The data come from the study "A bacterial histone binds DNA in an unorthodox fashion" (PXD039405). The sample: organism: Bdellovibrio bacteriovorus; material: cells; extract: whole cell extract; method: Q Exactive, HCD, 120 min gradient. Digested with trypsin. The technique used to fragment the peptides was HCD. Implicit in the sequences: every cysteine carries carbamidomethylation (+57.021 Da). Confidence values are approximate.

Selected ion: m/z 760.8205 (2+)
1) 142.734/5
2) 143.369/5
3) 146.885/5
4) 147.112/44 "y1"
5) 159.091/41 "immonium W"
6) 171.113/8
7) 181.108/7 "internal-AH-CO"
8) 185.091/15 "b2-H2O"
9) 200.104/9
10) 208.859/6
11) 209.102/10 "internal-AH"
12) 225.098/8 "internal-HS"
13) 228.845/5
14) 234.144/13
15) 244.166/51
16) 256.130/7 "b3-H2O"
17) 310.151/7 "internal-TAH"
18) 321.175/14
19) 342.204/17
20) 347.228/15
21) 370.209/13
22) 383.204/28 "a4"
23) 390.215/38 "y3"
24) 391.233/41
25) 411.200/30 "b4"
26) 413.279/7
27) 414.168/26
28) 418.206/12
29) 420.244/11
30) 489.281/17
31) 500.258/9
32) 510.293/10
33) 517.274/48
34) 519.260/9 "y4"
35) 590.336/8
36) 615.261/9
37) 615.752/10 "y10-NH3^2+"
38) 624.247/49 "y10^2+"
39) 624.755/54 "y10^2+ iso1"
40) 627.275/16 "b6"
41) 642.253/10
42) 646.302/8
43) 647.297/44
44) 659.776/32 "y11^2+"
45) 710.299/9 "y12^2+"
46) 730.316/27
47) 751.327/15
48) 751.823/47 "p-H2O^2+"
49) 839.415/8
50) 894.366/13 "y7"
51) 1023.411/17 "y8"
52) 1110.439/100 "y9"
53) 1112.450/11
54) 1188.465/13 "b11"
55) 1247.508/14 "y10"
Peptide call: TTAHSEMDEEGWK - near certain
Formula: C63H93N17O25S
Calculated monoisotopic mass: 1519.6249 Da
Explained intensity: 56%
Backbone bonds with an ion: 10 of 12
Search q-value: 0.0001